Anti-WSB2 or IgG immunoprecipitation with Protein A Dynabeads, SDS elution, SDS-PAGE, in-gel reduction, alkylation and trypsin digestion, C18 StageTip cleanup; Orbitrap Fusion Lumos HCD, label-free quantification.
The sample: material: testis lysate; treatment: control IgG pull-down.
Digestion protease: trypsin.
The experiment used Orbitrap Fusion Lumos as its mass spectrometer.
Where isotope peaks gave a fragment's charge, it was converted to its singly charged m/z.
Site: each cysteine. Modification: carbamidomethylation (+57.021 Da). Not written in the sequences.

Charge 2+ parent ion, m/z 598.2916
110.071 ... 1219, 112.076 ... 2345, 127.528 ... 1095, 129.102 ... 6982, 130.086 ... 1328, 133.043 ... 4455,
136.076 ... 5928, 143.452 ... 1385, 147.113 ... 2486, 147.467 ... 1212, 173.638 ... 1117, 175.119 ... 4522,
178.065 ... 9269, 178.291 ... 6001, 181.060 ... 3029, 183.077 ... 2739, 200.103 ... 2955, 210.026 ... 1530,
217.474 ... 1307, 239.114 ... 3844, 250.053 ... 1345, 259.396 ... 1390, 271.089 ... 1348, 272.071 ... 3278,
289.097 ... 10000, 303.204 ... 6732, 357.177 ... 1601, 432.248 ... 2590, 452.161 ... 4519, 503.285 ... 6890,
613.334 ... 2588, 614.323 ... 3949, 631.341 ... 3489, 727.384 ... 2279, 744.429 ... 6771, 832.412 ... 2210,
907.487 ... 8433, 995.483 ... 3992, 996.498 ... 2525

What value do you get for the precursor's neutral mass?
(m/z − 1.00728) × 2 = 1194.569 Da.

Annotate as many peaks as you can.
y1 at 147.11, y2 at 303.20, y3 at 432.25, y4 at 503.29, y5 at 631.34, y6 at 744.43, y7 at 907.49, b2 at 289.10, b3 at 452.16, y1-H2O at 129.10, y1-NH3 at 130.09, y5-H2O at 613.33, y5-NH3 at 614.32, b2-H2O at 271.09, b2-NH3 at 272.07, a1 at 133.04, int QA at 200.10, int AEK[Formyl] at 357.18, immonium Y at 136.08

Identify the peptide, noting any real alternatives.
* CQYLQAEK[Formyl]K - fairly high, 90%

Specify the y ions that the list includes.
y1, y2, y3, y4, y5, y6 and y7.